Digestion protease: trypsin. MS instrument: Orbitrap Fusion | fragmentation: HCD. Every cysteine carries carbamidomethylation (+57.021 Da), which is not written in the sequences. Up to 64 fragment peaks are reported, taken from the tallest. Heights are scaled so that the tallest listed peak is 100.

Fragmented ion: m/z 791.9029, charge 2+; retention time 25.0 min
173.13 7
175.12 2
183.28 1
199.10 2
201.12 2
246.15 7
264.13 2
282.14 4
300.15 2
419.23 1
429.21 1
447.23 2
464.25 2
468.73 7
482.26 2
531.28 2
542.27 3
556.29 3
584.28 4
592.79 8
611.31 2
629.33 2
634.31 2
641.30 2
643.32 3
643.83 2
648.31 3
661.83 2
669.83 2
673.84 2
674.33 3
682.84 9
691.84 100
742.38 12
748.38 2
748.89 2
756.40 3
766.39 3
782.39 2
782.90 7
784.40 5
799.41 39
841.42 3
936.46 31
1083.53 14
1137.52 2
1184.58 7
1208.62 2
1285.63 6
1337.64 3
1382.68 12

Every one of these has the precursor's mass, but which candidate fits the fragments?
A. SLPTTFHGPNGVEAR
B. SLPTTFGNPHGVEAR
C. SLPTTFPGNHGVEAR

Answer: A (SLPTTFHGPNGVEAR). Matched b and y ions stand at 21 for A, 17 for B and 18 for C.

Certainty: near certain, 99%
Peak labels:
173.13 a2
175.12 y1
201.12 b2
246.15 y2
282.14 int. PTT-18
300.15 int. PTT
447.23 int. PTTF
468.73 y9(2+)
482.26 b5-18
531.28 y5
542.27 y10(2+)
584.28 y11-17(2+)
592.79 y11(2+)
629.33 b6-18
634.31 y12-18(2+)
641.30 int. PTTFHG
643.32 y12(2+)
682.84 y13-18(2+)
691.84 y13(2+)
742.38 y7
748.38 y14(2+)
756.40 a7
766.39 b7-18
782.39 y8-17
782.90 parent-18(2+)
784.40 b7
799.41 y8
841.42 b8
936.46 y9
1083.53 y10
1184.58 y11
1208.62 b12
1285.63 y12
1337.64 b13
1382.68 y13